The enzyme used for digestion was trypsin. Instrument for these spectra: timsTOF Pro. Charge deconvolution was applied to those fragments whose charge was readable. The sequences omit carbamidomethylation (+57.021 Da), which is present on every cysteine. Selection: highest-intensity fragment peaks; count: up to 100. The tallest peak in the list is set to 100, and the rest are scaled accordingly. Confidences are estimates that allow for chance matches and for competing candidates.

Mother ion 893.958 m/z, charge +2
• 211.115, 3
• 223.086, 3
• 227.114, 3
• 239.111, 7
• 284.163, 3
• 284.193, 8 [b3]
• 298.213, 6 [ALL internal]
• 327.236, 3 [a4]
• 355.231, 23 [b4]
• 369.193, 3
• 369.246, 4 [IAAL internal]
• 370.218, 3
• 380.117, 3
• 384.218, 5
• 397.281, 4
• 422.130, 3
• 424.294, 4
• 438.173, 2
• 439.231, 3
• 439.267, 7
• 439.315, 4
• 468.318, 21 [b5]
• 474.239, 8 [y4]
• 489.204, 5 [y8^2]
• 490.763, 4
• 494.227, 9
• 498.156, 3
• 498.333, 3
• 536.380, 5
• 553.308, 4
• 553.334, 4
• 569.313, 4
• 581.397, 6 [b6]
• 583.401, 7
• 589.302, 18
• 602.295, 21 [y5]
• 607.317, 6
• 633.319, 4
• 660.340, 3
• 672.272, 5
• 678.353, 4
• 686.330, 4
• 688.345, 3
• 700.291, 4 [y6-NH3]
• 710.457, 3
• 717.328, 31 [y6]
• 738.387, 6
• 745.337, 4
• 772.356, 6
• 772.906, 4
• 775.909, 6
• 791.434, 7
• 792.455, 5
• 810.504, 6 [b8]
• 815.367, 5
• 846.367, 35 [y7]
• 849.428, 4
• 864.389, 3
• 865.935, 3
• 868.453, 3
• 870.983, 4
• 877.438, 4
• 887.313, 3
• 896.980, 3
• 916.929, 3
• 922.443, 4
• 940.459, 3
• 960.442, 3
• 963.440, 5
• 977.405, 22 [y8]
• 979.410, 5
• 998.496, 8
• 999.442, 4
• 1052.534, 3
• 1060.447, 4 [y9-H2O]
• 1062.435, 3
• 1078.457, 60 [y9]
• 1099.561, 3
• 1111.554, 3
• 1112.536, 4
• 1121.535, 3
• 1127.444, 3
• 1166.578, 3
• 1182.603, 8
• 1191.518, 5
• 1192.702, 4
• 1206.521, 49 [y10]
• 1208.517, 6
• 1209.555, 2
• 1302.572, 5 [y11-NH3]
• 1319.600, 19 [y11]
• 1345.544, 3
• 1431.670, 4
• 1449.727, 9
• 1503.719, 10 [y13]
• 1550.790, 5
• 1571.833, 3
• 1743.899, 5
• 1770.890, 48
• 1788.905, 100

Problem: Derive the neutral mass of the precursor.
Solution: It comes to 1785.901 Da, via (m/z − 1.00728) × 2.

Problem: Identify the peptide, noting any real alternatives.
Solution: VIAALLQTMEDQGNQR - 99%

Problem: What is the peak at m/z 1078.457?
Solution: The peak at m/z 1078.457 belongs to y9, i.e. the last 9 residues (TMEDQGNQR), charge 1+.

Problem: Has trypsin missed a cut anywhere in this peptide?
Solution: No site was missed.

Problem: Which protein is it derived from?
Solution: Importin-5 (Ipo5, Q8BKC5), residues 442 to 457.